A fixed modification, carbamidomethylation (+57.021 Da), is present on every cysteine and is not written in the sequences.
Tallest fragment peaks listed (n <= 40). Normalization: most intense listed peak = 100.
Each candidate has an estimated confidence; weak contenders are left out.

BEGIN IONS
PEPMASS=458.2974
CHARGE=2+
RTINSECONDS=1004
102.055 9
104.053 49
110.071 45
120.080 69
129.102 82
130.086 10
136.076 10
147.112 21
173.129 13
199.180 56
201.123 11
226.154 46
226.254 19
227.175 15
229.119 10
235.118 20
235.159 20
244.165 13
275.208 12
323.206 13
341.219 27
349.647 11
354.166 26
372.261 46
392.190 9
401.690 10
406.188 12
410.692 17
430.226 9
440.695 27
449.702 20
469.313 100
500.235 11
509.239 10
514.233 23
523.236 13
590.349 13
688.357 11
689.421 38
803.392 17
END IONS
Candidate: IIVTQTIK
P(correct): 60%
Other possibilities: other, probability 40%
Fragment assignments: y1-H2O (129.10), y1-NH3 (130.09), y1 (147.11), a2 (199.18), b2 (227.18), y5 (590.35), y6 (689.42)

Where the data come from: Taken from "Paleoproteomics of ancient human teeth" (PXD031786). The sample derives from Homo sapiens. Conditions of this sample: material: ancient tooth. Protease used: trypsin. Analysis was carried out on Orbitrap Exploris 480.